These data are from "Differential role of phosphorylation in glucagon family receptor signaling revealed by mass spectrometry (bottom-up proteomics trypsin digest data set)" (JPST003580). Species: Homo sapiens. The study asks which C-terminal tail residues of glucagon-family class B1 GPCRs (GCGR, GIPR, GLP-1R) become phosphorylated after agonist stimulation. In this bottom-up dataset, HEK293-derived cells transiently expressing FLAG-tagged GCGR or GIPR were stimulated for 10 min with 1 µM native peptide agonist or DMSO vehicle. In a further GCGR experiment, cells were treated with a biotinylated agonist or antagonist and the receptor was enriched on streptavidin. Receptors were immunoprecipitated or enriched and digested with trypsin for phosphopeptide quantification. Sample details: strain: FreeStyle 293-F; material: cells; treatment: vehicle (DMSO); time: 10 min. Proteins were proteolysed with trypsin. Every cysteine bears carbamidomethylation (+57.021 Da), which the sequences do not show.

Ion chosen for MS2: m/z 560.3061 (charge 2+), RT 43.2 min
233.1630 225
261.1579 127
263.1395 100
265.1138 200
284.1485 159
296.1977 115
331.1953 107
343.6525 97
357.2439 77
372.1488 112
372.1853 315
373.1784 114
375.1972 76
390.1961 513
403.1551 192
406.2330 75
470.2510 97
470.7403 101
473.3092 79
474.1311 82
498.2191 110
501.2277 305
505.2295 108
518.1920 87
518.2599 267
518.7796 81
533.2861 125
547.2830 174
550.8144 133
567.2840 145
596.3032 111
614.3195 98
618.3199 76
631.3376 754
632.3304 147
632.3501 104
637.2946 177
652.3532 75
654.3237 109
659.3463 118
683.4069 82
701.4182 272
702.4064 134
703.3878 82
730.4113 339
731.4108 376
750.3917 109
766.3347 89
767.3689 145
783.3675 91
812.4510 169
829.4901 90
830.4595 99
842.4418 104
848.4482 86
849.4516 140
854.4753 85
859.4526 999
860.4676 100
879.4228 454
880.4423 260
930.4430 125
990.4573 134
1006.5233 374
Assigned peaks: 233.1630 -> a2, 261.1579 -> b2, 372.1488 -> internal QQD, 372.1853 -> b3-H2O, 373.1784 -> y3-NH3, 390.1961 -> b3, 501.2277 -> y4-NH3, 518.2599 -> y4, 614.3195 -> y5-NH3, 631.3376 -> y5, 730.4113 -> b6, 842.4418 -> y7-NH3, 859.4526 -> y7, 1006.5233 -> y8
Ranked matches: {"LFEVLQQDK": "confident"}
Modifications: none; Chemical formula: C51H82N12O16; Calculated monoisotopic mass: 1118.5972 Da; Error: +0.4 ppm; Intensity explained: 41%; Backbone bonds with an ion: 6 of 8; Protein's organism: Homo sapiens; Observed mass: 1118.598 Da; Cleavage: one end was not made by the enzyme; Order taken from the database: Q7-K9